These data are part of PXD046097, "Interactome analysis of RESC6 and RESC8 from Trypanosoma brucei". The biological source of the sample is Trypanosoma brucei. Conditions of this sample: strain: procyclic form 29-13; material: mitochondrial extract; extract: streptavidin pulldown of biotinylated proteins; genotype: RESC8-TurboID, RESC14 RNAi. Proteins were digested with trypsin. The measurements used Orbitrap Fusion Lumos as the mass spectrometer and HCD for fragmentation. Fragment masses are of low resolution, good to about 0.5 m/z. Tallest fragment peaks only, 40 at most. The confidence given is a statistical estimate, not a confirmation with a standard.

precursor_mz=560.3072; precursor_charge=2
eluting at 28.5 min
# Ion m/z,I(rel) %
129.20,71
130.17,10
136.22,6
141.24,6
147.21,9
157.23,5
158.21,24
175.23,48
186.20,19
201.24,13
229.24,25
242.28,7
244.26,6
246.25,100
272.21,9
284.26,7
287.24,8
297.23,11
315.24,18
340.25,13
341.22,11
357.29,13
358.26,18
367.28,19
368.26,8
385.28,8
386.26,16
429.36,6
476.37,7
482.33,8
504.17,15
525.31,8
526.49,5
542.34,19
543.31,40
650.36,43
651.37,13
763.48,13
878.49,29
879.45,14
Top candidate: LKDLPADGYK - 0.99
Mods: none
Elemental formula: C51H82N12O16
Calculated mass: 1118.5972 Da
Backbone bonds with an ion: 7 of 9
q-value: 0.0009
Protein's organism: Trypanosoma brucei
Observed mass: 1118.600 Da
Residues the ladder does not order: L1-K2, G8-Y9
Peak labels:
y1-H2O+: 129.20
Imm-Y: 136.22
y1+: 147.21
b2+: 242.28
b5++: 284.26
b3-NH3+: 340.25
b3+: 357.29
y3+: 367.28
y4+: 482.33
y6+: 650.36
y6+ iso1: 651.37
y7+: 763.48
y8+: 878.49
y8+ iso1: 879.45